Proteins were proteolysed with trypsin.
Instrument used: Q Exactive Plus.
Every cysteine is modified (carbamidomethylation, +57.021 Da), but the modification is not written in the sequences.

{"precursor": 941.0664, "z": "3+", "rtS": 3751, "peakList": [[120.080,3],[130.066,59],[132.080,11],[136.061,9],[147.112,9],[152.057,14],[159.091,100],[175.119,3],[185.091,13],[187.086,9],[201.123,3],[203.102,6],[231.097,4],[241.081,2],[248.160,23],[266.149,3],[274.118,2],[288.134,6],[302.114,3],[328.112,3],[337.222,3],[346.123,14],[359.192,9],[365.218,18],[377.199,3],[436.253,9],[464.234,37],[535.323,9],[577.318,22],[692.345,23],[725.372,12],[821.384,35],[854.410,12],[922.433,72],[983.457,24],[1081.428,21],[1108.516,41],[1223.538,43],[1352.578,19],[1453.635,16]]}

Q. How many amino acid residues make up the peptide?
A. 23 residues.

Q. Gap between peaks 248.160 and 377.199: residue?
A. A residue mass of 129.043, that of glutamate (E), matches the observed gap of 129.039.

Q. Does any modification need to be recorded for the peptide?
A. The answer is yes: phosphorylation on S6.

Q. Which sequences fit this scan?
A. GAWKNS(+79.97)VEEWTTEDWTEDLSETK
Confidence: 0.99

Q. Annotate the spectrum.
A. 159.091 = immonium W, 922.433 = y8, 1223.538 = y10, 1108.516 = y9, 464.234 = y4, 821.384 = y7, 983.457 = b9-98, 692.345 = y6, 248.160 = y2, 577.318 = y5, 1081.428 = b9, 1352.578 = y11, 1453.635 = y12, 346.123 = int. TED, 185.091 = int. TT-18, 725.372 = b7-98, 854.410 = b8-98, 359.192 = y3-18, 147.112 = y1, 203.102 = int. TT, 288.134 = int. WT, 231.097 = int. TE, 377.199 = y3, 302.114 = int. DW, 328.112 = int. TED-18, 201.123 = int. LS, 274.118 = int. DW-28